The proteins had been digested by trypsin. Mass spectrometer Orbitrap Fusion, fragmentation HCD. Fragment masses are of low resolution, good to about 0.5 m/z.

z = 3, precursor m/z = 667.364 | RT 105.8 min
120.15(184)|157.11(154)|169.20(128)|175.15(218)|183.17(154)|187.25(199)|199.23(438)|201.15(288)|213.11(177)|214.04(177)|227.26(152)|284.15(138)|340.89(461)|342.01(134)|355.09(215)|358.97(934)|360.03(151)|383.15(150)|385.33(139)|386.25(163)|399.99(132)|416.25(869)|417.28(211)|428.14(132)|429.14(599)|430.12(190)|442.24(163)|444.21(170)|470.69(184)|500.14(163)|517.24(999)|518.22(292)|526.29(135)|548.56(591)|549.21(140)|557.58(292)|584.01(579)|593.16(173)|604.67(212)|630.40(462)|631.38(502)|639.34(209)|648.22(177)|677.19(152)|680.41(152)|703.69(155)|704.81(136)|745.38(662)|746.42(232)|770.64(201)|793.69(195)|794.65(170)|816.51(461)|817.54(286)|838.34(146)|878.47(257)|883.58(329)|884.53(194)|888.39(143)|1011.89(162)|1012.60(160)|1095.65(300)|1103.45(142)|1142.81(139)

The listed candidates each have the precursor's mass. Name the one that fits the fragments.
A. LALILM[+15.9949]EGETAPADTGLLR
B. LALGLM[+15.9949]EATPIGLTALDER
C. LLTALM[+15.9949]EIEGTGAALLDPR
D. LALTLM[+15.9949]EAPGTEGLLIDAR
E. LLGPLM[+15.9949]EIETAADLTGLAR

E, that is, LLGPLM[+15.9949]EIETAADLTGLAR. Matched b and y ions by option: 3 for A, 5 for B, 3 for C, 2 for D and 14 for E.

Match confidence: very high
Fragment ions: 157.11 (y1-H2O), 175.15 (y1), 199.23 (a2), 227.26 (b2), 284.15 (b3), 416.25 (y4), 417.28 (y4 iso1), 444.21 (y9^2+), 517.24 (y5), 518.22 (y5 iso1), 548.56 (b10-H2O^2+), 557.58 (b10^2+), 584.01 (b11-H2O^2+), 593.16 (b11^2+), 630.40 (y6), 680.41 (y13^2+), 745.38 (y7), 746.42 (y7 iso1), 816.51 (y8), 817.54 (y8 iso1), 883.58 (b8), 884.53 (b8 iso1), 1012.60 (b9)